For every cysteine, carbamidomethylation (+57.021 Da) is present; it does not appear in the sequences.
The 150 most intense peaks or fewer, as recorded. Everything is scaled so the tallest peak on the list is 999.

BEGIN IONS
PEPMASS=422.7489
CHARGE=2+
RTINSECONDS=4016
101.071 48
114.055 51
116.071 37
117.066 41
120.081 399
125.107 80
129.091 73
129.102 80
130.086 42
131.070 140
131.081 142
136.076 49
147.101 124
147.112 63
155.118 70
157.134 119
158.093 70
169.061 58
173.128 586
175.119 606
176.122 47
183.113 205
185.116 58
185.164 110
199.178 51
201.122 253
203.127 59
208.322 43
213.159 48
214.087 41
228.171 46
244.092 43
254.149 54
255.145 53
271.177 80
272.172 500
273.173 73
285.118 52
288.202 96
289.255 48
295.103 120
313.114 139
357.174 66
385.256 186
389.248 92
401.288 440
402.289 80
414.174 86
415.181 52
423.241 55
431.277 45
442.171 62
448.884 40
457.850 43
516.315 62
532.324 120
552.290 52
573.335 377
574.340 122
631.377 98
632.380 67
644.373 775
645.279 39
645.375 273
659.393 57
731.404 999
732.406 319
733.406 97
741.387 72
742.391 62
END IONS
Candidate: LSAGDLLR
How sure: almost certain, 99%
Modified residues: none; Formula: C36H65N11O12; Mass error: +2.2 ppm; Share of listed intensity explained: 57%; Bond coverage: 7 of 7; Precursor neutral mass: 843.483 Da
Assignments:
175.119	y1
288.202	y2
401.288	y3
516.315	y4
573.335	y5
644.373	y6
731.404	y7
201.122	b2
158.093	y1-17
271.177	y2-17
183.113	b2-18
254.149	b3-18
173.128	a2
244.092	internal AGD
357.174	internal AGDL
176.122	y1 M+1
402.289	y3 M+1
574.340	y5 M+1
645.375	y6 M+1
732.406	y7 M+1
733.406	y7 M+2

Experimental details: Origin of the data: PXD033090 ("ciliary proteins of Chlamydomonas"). Sample organism: Chlamydomonas reinhardtii. Sample details: strain: 21gr (CC-1690, mt+); genotype: wild type; material: cilia. Digestion was done with trypsin. The mass spectrometer used was Q Exactive HF, with HCD as the fragmentation method.